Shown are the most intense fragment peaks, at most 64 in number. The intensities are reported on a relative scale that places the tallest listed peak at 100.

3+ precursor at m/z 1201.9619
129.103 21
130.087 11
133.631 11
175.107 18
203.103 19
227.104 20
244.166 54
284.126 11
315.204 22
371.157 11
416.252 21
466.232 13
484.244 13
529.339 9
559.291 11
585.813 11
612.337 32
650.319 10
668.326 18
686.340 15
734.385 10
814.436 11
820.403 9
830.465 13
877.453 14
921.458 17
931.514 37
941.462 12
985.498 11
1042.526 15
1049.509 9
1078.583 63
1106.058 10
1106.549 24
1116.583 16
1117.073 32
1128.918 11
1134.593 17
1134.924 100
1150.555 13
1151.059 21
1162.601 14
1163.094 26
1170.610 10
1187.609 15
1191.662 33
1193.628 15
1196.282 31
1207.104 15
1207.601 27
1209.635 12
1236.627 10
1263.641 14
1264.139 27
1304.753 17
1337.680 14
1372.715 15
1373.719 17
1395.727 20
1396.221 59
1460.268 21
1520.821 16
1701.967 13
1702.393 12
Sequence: TTPEGSIKPFEGKPEAGDLESELLFTETALTAPK
P(correct): 0.90
Molecular formula: C161H255N37O56 | Theoretical neutral mass: 3602.8243 Da | Precursor mass error: +11.0 ppm | Bonds covered: 16 of 33 | Protein: Adenylylsulphate reductase, beta subunit (aprB, Q72DT3) | Residues: 106-139 | Order not shown by the fragments: P3-I7, P9-E11, G12-K13, P14-D18, L19-E20, S21-E22, E27-A29, P33-K34
Assigned peaks: 129.10 (y1-H2O+) | 130.09 (y1-NH3+) | 175.11 (a2+) | 203.10 (b2+) | 227.10 (internal-PE) | 244.17 (y2+) | 284.13 (internal-PEG) | 315.20 (y3+) | 371.16 (internal-PEGS) | 416.25 (y4+) | 484.24 (internal-PEGSI) | 529.34 (y5+) | 559.29 (internal-PFEGK) | 612.34 (internal-PEGSIK) | 668.33 (b7-H2O+) | 686.34 (b7+) | 814.44 (b8+) | 830.47 (y8+) | 921.46 (b18++) | 931.51 (y9+) | 1042.53 (b20++) | 1078.58 (y10+) | 1116.58 (y21++) | 1134.59 (y32+++) | 1150.56 (b22++) | 1151.06 (b22++ 13C) | 1187.61 (b11+) | 1191.66 (y11+) | 1196.28 (prec-NH3+++) | 1207.10 (b23++) | 1207.60 (b23++ 13C) | 1263.64 (b24++) | 1264.14 (b24++ 13C) | 1304.75 (y12+) | 1372.72 (b13+) | 1373.72 (b13+ 13C) | 1395.73 (y26++) | 1396.22 (y26++ 13C) | 1520.82 (y14+)

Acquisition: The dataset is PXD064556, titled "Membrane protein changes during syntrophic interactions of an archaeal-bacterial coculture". Species listed for the study: Nitratidesulfovibrio vulgaris str. Hildenborough and Methanococcus maripaludis S2. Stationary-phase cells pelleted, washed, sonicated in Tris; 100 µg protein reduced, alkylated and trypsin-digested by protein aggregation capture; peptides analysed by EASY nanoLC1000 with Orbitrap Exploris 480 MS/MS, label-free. Digested with trypsin. The instrument in this experiment was Orbitrap Exploris 480; ions were fragmented by HCD.